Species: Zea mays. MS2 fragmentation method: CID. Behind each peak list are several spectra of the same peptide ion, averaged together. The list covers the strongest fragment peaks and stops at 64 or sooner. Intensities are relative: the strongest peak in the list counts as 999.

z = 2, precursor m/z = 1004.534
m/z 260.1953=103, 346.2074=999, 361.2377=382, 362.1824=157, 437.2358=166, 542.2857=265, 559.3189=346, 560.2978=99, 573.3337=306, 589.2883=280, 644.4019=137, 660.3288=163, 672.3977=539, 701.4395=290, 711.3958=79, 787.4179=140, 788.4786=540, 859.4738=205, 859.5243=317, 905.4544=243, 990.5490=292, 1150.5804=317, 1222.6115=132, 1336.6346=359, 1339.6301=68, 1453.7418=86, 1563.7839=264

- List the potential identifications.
  VVFVNLDAC(cam)MASQLVTIK, 0.99

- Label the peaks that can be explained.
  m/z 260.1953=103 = y2, 346.2074=999 = b3, 361.2377=382 = y3, 362.1824=157 = unknown, 437.2358=166 = unknown, 542.2857=265 = b5-NH3, 559.3189=346 = b5, 560.2978=99 = unknown, 573.3337=306 = unknown, 589.2883=280 = unknown, 644.4019=137 = a6, 660.3288=163 = y12-NH3(2+), 672.3977=539 = b6, 701.4395=290 = y6, 711.3958=79 = unknown, 787.4179=140 = b7, 788.4786=540 = y7, 859.4738=205 = unknown, 859.5243=317 = y8, 905.4544=243 = y16(2+), 990.5490=292 = y9, 1150.5804=317 = y10, 1222.6115=132 = unknown, 1336.6346=359 = y12, 1339.6301=68 = unknown, 1453.7418=86 = unknown, 1563.7839=264 = y14

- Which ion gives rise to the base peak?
  m/z 346.2074 is due to b3, that is, the first 3 residues (VVF), charge 1+.

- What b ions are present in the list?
  b3, b5, b6 and b7.

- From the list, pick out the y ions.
  y2, y3, y6, y7, y8, y9, y10, y12, y14 and y16.